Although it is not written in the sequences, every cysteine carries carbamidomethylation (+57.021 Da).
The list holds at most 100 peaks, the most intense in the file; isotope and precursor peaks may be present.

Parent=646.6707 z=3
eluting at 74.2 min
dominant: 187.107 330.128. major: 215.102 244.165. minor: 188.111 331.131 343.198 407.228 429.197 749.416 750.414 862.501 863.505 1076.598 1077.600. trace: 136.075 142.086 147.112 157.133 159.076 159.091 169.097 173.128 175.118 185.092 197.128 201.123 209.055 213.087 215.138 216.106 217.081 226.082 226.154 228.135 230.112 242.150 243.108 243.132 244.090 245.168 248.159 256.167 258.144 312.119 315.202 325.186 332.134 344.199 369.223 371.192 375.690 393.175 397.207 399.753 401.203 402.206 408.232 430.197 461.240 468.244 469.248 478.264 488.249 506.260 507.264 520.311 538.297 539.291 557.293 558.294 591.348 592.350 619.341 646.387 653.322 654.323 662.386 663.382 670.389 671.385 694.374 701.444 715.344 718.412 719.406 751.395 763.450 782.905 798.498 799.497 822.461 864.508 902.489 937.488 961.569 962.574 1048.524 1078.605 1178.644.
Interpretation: NQIEQFLQDKGLEFTK 0.90
Modifications: none
Formula: C87H136N22O28
Precursor error: +0.4 ppm
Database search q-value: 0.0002
Organism: Dreissena polymorpha
Measured neutral mass: 1936.990 Da
Fragment matches: 147.11 y1; 248.16 y2; 694.37 y6; 822.46 y7; 937.49 y8; 1178.64 y10; 243.11 b2; 506.26 y4-H2O; 619.34 y5-H2O; 1048.52 y9-NH3; 782.91 y13-H2O^2; 226.08 b2-NH3; 507.26 y4-H2O 13C

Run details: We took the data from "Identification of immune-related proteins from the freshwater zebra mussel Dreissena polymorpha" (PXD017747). Species sampled: Dreissena polymorpha. The sample was digested using trypsin. What were the spectra measured on? Q Exactive HF.